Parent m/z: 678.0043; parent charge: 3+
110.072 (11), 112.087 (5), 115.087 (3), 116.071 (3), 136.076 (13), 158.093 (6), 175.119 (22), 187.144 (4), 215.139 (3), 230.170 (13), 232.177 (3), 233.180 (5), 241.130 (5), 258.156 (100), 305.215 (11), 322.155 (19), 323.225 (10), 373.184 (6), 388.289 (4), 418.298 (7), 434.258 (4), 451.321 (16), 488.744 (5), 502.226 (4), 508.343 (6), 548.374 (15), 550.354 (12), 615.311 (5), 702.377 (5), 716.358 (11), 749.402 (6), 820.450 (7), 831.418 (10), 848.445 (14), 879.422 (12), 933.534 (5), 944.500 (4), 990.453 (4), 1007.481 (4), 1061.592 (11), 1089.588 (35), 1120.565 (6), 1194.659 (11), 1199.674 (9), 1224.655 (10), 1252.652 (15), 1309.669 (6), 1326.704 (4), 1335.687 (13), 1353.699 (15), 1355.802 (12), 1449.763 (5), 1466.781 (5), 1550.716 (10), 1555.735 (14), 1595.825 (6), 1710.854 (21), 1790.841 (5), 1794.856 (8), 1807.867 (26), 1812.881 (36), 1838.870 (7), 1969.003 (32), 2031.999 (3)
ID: (tmtpro)-REEELQYTLEDM(ox)R, secure
Molecular formula: C79[13C]7H139N21[15N]2O31S; Mass error: +0.3 ppm; Bonds covered: 8 of 12; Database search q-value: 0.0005; Protein match: Multimerin-2 (MMRN2, Q9H8L6); Position in protein: 390-402; Taxon: Homo sapiens; Precursor neutral mass: 2030.991 Da; Residues the ladder does not order: R1-E4, L5-Q6
Fragment assignments: y1 = 175.119, y2 = 322.155, b4 = 848.445, b6 = 1089.588, b7 = 1252.652, b8 = 1353.699, b9 = 1466.781, b10 = 1595.825, b11 = 1710.854, y1-NH3 = 158.093, y2-CH4SO = 258.156, y3-CH4SO = 373.184, y4-CH4SO = 502.226, y5-CH4SO = 615.311, y6-CH4SO = 716.358, y7-CH4SO = 879.422, y8-CH4SO = 1007.481, y9-CH4SO = 1120.565, b3-NH3 = 702.377, b4-NH3 = 831.418, b5-NH3 = 944.500, b8-H2O = 1335.687, b9-NH3 = 1449.763, a4 = 820.450, a6 = 1061.592, a7 = 1224.655, prec = 2031.999, immonium R-NH3 = 112.087, immonium Y = 136.076, intact tag = 305.215

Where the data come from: Species: Homo sapiens. Protein cleavage by trypsin. Run on Q Exactive HF-X. Fragment m/z values are singly charged equivalents where a charge could be assigned, and as recorded otherwise.